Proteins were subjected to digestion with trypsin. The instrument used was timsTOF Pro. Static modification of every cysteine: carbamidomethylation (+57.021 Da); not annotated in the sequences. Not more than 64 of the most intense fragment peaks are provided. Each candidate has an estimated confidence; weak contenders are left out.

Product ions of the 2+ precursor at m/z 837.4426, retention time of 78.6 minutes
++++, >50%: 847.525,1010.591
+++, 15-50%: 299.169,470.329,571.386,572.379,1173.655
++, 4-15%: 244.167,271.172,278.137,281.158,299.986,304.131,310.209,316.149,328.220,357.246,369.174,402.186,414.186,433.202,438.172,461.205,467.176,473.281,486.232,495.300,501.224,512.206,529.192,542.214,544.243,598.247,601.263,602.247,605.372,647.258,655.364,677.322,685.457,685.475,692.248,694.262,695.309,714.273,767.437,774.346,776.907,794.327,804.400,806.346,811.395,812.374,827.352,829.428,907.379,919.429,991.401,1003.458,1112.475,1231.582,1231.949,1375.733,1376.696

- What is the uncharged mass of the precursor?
  The value is 1672.871 Da, the product of (m/z − 1.00728) and 2.

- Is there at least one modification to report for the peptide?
  No, none to report.

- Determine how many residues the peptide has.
  Length: 14 residues.

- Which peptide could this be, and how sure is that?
  NALDSYYYLTLLPK, 99%

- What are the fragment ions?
  1010.59 y(8)
847.53 y(7)
1173.66 y(9)
470.33 y(4)
299.17 b(3)
571.39 y(5)
357.25 y(3)
328.22 internal LTL
827.35 b(7)
1375.73 y(11)
501.22 b(5)
281.16 b(3)-H2O
310.21 internal LTL-H2O
529.19 internal DSYY
271.17 a(3)
647.26 b(6)-NH3
244.17 y(2)
316.15 internal LDS